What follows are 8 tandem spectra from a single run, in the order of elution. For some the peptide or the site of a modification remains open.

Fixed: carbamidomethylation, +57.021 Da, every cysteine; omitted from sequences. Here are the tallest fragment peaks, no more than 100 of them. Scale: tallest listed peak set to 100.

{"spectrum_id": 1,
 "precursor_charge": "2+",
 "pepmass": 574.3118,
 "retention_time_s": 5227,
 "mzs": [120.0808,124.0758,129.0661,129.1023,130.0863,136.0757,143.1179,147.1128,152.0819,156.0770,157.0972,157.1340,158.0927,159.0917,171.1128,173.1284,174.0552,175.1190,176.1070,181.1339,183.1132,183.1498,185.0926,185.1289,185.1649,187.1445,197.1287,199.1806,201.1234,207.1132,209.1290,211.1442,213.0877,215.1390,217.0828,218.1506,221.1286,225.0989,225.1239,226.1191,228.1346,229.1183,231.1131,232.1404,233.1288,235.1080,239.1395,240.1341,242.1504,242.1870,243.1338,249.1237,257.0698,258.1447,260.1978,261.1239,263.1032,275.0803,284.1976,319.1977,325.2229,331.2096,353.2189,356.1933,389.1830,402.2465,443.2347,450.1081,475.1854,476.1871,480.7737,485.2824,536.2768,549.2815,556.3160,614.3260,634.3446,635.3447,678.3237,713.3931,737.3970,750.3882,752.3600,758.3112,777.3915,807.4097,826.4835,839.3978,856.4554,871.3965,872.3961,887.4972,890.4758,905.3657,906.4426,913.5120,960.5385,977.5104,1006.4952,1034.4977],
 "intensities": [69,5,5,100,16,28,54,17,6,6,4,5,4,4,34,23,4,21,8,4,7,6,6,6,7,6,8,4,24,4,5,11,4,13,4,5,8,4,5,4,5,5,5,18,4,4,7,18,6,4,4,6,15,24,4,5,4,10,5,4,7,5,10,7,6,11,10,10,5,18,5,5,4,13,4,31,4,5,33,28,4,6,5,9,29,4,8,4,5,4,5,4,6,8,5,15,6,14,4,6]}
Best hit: GLSLVEM(+15.99)AVGR (99%)
Elemental formula: C48H86N14O16S; Matched intensity: 36%; Precursor neutral mass: 1146.609 Da; Peptide ends: one end was not made by the enzyme
Peak identities:
- 143.1179: a2
- 158.0927: y1-17
- 171.1128: b2
- 175.1190: y1
- 228.1346: int AVG
- 232.1404: y2
- 240.1341: b3-18
- 258.1447: b3
- 331.2096: y3
- 353.2189: b4-18
- 402.2465: y4
- 485.2824: y5-64
- 549.2815: y5
- 614.3260: y6-64
- 678.3237: y6
- 713.3931: y7-64
- 777.3915: y7
- 826.4835: y8-64
- 890.4758: y8
- 913.5120: y9-64
- 977.5104: y9

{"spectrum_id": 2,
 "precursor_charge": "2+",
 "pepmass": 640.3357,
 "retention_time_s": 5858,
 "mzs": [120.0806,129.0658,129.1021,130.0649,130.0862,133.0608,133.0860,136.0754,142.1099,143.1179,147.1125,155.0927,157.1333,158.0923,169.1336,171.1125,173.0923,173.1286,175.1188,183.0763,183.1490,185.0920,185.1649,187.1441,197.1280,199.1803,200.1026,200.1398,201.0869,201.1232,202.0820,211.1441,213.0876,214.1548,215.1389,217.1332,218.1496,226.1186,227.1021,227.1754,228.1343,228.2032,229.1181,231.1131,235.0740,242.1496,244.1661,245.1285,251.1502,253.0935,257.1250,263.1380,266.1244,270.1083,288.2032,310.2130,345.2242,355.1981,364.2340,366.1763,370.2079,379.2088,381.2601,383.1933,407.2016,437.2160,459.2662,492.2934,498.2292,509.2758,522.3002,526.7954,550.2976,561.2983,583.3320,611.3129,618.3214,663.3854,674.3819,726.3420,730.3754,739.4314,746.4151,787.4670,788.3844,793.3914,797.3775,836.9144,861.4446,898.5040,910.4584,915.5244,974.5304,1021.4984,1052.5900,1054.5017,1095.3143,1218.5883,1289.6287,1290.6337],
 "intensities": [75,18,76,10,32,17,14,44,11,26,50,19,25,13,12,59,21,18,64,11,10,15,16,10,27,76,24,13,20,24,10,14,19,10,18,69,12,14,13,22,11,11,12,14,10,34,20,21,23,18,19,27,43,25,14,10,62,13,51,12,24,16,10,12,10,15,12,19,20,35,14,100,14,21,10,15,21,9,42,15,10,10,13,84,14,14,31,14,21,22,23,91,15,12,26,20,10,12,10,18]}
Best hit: LGAQLADLHLDN (90%)
Elemental formula: C55H90N16O19; Matched intensity: 12%; Precursor neutral mass: 1278.657 Da; Peptide ends: one end was not made by the enzyme
Peak identities:
- 133.0608: y1
- 143.1179: a2
- 171.1125: b2
- 214.1548: a3
- 242.1496: b3
- 370.2079: b4
- 498.2292: y4
- 611.3129: y5
- 726.3420: y6
- 797.3775: y7
- 910.4584: y8
- 1021.4984: y9-17

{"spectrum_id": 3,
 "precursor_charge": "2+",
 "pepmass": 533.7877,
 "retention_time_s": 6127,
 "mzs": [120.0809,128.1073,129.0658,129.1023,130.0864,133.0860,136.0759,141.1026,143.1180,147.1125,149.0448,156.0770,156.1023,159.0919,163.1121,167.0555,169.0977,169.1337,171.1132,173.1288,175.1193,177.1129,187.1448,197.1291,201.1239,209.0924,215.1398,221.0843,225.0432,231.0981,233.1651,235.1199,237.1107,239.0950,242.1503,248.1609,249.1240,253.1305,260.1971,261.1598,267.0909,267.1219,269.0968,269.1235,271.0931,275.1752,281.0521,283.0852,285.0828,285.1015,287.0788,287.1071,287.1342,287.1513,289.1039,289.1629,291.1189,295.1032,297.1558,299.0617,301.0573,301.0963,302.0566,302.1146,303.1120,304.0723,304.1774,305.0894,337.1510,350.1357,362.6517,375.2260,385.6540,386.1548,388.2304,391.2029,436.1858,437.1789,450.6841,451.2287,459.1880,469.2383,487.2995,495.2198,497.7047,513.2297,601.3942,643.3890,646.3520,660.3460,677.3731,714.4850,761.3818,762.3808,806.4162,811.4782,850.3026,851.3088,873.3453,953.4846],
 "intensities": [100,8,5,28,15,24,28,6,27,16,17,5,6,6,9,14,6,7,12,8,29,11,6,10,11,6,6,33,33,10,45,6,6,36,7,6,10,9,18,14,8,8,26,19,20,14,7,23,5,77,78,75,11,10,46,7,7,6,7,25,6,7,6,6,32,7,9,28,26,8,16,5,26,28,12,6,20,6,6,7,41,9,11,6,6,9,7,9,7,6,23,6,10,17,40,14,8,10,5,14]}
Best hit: LFEW(+3.99)VVNR (75%)
Precursor neutral mass: 1065.561 Da
Peak identities:
- 120.0809: imm(F)
- 159.0919: imm(W)
- 175.1193: y1
- 233.1651: a2
- 261.1598: b2
- 289.1629: y2
- 388.2304: y3
- 487.2995: y4
- 660.3460: y5-17
- 677.3731: y5
- 806.4162: y6
- 953.4846: y7

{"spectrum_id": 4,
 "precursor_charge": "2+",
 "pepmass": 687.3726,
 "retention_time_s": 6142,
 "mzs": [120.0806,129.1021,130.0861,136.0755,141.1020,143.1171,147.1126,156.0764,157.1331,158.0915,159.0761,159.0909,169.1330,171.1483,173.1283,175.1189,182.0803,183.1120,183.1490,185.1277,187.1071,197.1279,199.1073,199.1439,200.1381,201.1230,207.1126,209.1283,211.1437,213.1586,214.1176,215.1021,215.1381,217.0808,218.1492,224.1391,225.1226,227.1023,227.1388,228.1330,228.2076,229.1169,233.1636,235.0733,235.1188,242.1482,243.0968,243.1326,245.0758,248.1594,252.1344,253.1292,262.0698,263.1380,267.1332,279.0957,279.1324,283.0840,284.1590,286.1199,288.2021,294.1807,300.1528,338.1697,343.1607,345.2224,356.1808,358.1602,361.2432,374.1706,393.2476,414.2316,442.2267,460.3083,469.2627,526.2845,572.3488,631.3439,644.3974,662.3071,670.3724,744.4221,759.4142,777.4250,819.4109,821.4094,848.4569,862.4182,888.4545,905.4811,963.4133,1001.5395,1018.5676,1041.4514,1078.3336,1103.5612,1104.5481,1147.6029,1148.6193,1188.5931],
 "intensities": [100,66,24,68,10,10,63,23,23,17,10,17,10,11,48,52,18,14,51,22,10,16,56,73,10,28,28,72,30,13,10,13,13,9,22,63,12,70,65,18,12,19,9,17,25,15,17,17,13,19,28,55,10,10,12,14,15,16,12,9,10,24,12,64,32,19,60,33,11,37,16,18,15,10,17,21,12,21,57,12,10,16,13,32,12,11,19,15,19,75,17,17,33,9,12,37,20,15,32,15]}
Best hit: (+26.02)-ISELGAGNGGVVFK (90%)
Matched intensity: 36%; Precursor neutral mass: 1372.731 Da
Peak identities:
- 120.0806: imm(F)
- 129.1021: y1-18
- 130.0861: y1-17
- 147.1126: y1
- 199.1439: a2
- 209.1283: b2-18
- 214.1176: int GGV
- 227.1388: b2
- 242.1482: int LGA
- 294.1807: y2
- 300.1528: int ELG
- 338.1697: b3-18
- 356.1808: b3
- 393.2476: y3
- 469.2627: b4
- 526.2845: b5
- 777.4250: y8
- 848.4569: y9
- 888.4545: y10-17
- 905.4811: y10
- 1001.5395: y11-17
- 1018.5676: y11
- 1147.6029: y12

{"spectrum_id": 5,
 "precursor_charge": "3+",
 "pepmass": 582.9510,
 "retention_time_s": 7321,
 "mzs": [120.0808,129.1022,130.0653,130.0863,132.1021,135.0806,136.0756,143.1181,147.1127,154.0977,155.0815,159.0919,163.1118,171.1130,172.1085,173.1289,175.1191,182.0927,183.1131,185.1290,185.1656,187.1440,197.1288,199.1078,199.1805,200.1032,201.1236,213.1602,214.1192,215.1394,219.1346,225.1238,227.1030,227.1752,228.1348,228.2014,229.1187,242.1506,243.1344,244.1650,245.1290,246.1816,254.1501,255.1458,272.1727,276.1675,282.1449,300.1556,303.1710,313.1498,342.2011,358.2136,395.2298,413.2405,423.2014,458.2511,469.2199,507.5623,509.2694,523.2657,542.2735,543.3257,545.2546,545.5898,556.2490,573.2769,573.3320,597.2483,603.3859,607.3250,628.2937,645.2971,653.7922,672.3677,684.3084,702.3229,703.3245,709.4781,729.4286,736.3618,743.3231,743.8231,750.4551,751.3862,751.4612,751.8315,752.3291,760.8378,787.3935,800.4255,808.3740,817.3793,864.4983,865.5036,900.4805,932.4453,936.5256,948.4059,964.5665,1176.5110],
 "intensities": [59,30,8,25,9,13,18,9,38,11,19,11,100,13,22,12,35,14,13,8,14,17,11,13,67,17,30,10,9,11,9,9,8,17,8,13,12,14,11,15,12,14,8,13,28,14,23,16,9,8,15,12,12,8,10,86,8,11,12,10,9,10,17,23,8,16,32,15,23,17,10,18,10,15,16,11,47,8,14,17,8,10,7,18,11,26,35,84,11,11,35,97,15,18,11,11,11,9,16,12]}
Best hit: ILDVIGLPGEEDWPR, carrying a calcium ion in place of two protons (+37.947 Da) at an undetermined site (90%)
Precursor neutral mass: 1745.831 Da
Peak identities:
- 159.0919: imm(W)
- 175.1191: y1
- 199.1805: a2
- 227.1752: b2
- 255.1458: y2-17
- 272.1727: y2
- 342.2011: b3
- 458.2511: y3
- 469.2199: y12^3
- 507.5623: y13^3
- 545.2546: y14^3
- 545.5898: y14^3 M+1
- 556.2490: y4-17
- 573.2769: y4
- 597.2483: y10^2
- 653.7922: y11^2
- 684.3084: y5-18
- 702.3229: y5
- 703.3245: y12^2
- 751.8315: y13-18^2
- 752.3291: y13-17^2
- 760.8378: y13^2
- 808.3740: y14-18^2
- 817.3793: y14^2

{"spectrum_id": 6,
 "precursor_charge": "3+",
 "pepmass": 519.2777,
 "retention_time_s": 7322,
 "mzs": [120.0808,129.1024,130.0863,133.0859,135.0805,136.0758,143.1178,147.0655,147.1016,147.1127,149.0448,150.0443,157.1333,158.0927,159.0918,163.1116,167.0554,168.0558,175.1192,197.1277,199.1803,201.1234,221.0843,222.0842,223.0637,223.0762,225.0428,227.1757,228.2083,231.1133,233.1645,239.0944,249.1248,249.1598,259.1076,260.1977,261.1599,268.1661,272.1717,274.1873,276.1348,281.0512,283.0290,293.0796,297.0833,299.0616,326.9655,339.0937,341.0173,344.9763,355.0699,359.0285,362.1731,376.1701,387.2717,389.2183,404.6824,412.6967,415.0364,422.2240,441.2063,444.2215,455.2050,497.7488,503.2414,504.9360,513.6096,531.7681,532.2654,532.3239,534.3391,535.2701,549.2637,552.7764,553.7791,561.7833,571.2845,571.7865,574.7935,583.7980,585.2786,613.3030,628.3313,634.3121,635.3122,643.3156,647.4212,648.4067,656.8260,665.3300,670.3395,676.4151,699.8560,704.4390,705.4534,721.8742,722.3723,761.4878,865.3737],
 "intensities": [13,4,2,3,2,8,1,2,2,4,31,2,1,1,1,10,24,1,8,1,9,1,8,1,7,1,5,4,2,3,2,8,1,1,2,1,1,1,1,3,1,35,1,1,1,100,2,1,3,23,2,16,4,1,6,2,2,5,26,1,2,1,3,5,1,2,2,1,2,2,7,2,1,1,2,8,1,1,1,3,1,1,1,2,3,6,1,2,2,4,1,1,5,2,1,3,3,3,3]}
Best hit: LLYPPETGLFLVR + a calcium ion in place of two protons (+37.947 Da) (site open) (75%)
Precursor neutral mass: 1554.811 Da
Peak identities:
- 120.0808: imm(F)
- 136.0758: imm(Y)
- 158.0927: y1-17
- 175.1192: y1
- 199.1803: a2
- 227.1757: b2
- 274.1873: y2
- 387.2717: y3
- 534.3391: y4
- 535.2701: y9^2
- 574.7935: y10-18^2
- 583.7980: y10^2
- 647.4212: y5
- 665.3300: y11^2
- 704.4390: y6
- 721.8742: y12^2
- 722.3723: y12^2 M+1

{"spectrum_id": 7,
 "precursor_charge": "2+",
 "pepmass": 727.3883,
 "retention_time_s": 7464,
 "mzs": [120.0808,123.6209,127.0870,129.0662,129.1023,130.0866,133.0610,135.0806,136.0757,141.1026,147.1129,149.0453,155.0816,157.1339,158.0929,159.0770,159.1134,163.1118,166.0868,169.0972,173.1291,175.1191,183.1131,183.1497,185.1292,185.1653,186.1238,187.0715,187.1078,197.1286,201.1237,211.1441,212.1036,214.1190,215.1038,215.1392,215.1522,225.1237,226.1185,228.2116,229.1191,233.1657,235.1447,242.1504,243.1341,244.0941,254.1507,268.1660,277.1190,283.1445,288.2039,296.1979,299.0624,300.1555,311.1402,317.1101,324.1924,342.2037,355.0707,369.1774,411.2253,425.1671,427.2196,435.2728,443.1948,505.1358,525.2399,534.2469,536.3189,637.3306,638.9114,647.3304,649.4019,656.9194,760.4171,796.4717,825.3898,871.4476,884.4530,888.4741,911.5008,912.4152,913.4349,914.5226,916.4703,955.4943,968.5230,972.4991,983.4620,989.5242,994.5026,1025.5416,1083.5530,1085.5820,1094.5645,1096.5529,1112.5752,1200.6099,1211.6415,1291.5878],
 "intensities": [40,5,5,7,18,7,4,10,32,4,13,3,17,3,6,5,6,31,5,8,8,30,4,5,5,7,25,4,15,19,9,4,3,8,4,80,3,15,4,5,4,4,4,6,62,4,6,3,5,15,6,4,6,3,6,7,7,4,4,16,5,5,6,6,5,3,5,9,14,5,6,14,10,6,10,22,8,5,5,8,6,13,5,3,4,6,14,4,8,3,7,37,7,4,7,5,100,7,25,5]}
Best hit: ELVSGGDFLTFLR (99%)
Elemental formula: C67H104N16O20; Matched intensity: 49%; Precursor neutral mass: 1452.762 Da; Peptide ends: one end was not made by the enzyme
Peak identities:
- 120.0808: imm(F)
- 158.0929: y1-17
- 159.1134: int VS-28
- 169.0972: int VS-18
- 175.1191: y1
- 187.1078: int VS
- 215.1392: a2
- 225.1237: b2-18
- 243.1341: b2
- 288.2039: y2
- 317.1101: int SGGD
- 324.1924: b3-18
- 342.2037: b3
- 411.2253: b4-18
- 435.2728: y3
- 536.3189: y4
- 649.4019: y5
- 796.4717: y6
- 911.5008: y7
- 968.5230: y8
- 1025.5416: y9
- 1094.5645: y10-18
- 1112.5752: y10
- 1211.6415: y11

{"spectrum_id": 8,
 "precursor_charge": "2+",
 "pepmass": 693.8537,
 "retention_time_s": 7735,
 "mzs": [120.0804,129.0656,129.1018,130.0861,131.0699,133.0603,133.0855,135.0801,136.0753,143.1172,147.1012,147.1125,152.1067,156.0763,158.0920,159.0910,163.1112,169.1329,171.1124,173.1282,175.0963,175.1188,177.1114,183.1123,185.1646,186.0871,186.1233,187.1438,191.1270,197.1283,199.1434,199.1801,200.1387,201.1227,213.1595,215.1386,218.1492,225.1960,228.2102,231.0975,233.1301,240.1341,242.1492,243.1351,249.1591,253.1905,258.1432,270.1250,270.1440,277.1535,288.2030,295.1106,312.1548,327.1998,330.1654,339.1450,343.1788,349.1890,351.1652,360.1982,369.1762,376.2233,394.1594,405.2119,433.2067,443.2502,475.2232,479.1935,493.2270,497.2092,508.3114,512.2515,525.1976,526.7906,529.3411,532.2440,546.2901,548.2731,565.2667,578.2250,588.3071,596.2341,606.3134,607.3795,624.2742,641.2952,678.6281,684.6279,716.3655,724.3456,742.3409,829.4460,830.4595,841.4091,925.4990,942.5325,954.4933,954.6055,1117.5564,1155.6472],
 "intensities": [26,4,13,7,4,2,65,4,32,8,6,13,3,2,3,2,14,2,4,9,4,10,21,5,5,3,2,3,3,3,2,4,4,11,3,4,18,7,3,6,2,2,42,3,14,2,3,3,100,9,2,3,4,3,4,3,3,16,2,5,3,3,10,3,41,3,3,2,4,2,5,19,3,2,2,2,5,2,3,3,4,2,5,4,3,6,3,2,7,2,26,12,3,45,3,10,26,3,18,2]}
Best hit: (+42.01)-GGLYIVTEYMAK (85%)
Elemental formula: C64H99N13O19S; Matched intensity: 61%; Precursor neutral mass: 1385.693 Da
Peak identities:
- 129.0656: a2
- 129.1018: y1-18
- 130.0861: y1-17
- 136.0753: imm(Y)
- 143.1172: int GL-28
- 147.1125: y1
- 171.1124: int GL
- 185.1646: int IV-28
- 200.1387: y2-18
- 201.1227: y2-17
- 213.1595: int IV
- 218.1492: y2
- 231.0975: int TE
- 242.1492: a3
- 249.1591: int LY-28
- 270.1440: b3
- 277.1535: int LY
- 295.1106: int YM
- 312.1548: int VTE-18
- 330.1654: int VTE
- 349.1890: y3
- 376.2233: int YIV
- 394.1594: int TEY
- 405.2119: a4
- 433.2067: b4
- 443.2502: int IVTE
- 493.2270: int VTEY
- 512.2515: y4
- 525.1976: int TEYM
- 546.2901: b5
- 641.2952: y5
- 742.3409: y6
- 841.4091: y7
- 954.4933: y8
- 1117.5564: y9

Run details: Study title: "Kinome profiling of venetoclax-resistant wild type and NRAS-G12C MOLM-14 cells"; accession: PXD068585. Organism(s): Homo sapiens. The study asks how acute myeloid leukemia cells become resistant to venetoclax and gilteritinib, with RAS pathway stimulation as the suspected cause. Kinome profiling by multiplexed kinase inhibitor bead enrichment compared MOLM-14 cells with wild type or G12C-mutant NRAS, either treatment-naive or venetoclax resistant. Sample conditions: strain: MOLM-14; material: cells; genotype: NRAS G12C; extract: multiplexed kinase inhibitor bead enrichment. Digestion was done with trypsin. Instrument used: Q Exactive HF. Fragmentation used: HCD.